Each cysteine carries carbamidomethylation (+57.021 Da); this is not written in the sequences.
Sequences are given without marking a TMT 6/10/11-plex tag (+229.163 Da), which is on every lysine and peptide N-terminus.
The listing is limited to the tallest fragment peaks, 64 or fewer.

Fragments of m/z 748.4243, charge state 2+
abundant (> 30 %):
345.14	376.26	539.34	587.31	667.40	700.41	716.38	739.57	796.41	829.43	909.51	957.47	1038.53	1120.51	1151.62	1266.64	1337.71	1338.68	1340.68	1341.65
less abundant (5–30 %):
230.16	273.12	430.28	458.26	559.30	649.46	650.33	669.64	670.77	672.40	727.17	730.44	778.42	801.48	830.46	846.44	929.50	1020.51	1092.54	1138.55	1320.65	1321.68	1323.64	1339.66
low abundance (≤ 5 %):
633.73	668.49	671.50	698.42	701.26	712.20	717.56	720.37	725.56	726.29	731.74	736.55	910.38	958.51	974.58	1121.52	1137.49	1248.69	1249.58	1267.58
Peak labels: 587.31 = b3, 909.51 = y5, 829.43 = b5, 667.40 = y3, 739.57 = prec-H2O++, 1151.62 = y7, 539.34 = y2, 345.14 = b1, 957.47 = b6, 796.41 = y4, 1038.53 = y6, 700.41 = b4, 376.26 = y1, 1120.51 = b7, 458.26 = b2, 650.33 = y3-NH3, 430.28 = a2, 559.30 = a3, 1020.51 = y6-H2O, 778.42 = y4-H2O, 672.40 = a4, 801.48 = a5, 649.46 = y3-H2O, 929.50 = a6, 1092.54 = a7, 830.46 = b5 iso1, 910.38 = y5 iso1, 958.51 = b6 iso1, 701.26 = b4 iso1, 668.49 = y3 iso1, 1121.52 = b7 iso1
Possible sequences:
  DLELEQYK | secure
Mods: only the fixed ones
Formula: C62[13C]8H112N12[15N]2O21
Intensity explained: 65%
Backbone bonds with an ion: 7 of 7
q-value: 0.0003
Source protein: Cytoplasmic dynein 2 light intermediate chain 1 (DYNC2LI1, Q8TCX1)
Species: Homo sapiens
Neutral mass: 1494.834 Da
Stretches of unproven order: none

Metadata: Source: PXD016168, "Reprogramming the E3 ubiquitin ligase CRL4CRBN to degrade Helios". The biological source of the sample is Homo sapiens. Sample conditions: run type: fraction series; strain: Jurkat; material: cells; health: T-cell acute lymphoblastic leukemia cell line; time: 4 hours; tmt channels: vehicle (DMSO) x3, ALV1 1 µM, ALV2 1 µM; fraction: 5. Digest: trypsin. For these measurements the instrument was Orbitrap Fusion Lumos and fragmentation was done by CID. Fragment tolerance: 0.5 m/z.